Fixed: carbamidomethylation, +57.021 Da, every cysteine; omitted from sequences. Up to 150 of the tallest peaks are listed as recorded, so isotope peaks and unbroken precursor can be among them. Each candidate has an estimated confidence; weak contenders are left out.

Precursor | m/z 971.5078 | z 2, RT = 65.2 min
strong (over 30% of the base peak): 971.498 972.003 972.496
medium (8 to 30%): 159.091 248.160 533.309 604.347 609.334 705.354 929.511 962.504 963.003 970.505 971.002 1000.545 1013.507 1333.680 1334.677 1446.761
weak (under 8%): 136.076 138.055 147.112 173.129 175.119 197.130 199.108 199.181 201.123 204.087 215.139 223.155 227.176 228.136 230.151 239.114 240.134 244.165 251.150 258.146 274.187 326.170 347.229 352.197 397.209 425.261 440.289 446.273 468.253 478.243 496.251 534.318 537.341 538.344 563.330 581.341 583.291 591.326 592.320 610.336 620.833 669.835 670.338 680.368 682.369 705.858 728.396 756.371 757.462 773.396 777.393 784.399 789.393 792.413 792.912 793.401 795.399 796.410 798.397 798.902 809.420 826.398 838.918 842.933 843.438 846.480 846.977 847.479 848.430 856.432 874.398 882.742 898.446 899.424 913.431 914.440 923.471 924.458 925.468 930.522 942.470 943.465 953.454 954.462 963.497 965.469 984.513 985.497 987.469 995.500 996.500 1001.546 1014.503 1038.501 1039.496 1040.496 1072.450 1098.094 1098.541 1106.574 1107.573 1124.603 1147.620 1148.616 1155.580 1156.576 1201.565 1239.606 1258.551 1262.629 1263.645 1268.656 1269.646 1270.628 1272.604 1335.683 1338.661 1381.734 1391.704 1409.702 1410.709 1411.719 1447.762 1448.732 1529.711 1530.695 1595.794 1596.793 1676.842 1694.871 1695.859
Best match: EKTHIADFAPEVAWVTK (firm)
Formula: C90H136N22O26; Monoisotopic mass: 1940.9996 Da; Mass error: +0.7 ppm; Share of listed intensity explained: 50%; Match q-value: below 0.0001; Organism: Nasonia vitripennis; Neutral mass: 1941.001 Da
Peak assignments:
  147.112 y1
  248.160 y2
  347.229 y3
  533.309 y4
  604.347 y5
  929.511 y8
  1000.545 y9
  1147.620 y10
  1262.629 y11
  1333.680 y12
  1446.761 y13
  792.413 y14^2+
  842.933 y15^2+
  258.146 b2
  496.251 b4
  609.334 b5
  680.368 b6
  795.399 b7
  942.470 b8
  1013.507 b9
  1239.606 b11
  1338.661 b12
  669.835 b12^2+
  1409.702 b13
  705.354 b13^2+
  1595.794 b14
  798.397 b14^2+
  1694.871 b15
  898.446 b16^2+
  240.134 b2-H2O
  478.243 b4-H2O
  591.326 b5-H2O
  777.393 b7-H2O
  924.458 b8-H2O
  995.500 b9-H2O
  1391.704 b13-H2O
  789.393 b14-H2O^2+
  1676.842 b15-H2O
  838.918 b15-H2O^2+
  230.151 a2
  468.253 a4
  581.341 a5
  962.504 prec-H2O^2+
  173.129 internal-VT-CO
  201.123 internal-VT
  223.155 internal-HI-CO
  239.114 internal-TH
  251.150 internal-HI
  326.170 internal-PEV
  352.197 internal-THI
  397.209 internal-APEV
  583.291 internal-PEVAW
  159.091 immonium W
  534.318 y4 iso1
  610.336 b5 iso1
  670.338 b12^2+ iso1
  705.858 b13^2+ iso1
  792.912 y14^2+ iso1
  796.410 b7 iso1
  798.902 b14^2+ iso1
  843.438 y15^2+ iso1
  925.468 b8-H2O iso1
  930.522 y8 iso1
  963.003 prec-H2O^2+ iso1
  963.497 prec-H2O^2+ iso2
  996.500 b9-H2O iso1
  1001.546 y9 iso1
  1014.503 b9 iso1
  1148.616 y10 iso1
  1334.677 y12 iso1
  1335.683 y12 iso2
  1410.709 b13 iso1
  1411.719 b13 iso2
  1447.762 y13 iso1
  1596.793 b14 iso1

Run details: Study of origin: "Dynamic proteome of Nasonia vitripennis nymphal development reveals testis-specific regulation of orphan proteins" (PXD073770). Source species: Nasonia vitripennis. Protease: trypsin. Measured on Q Exactive HF.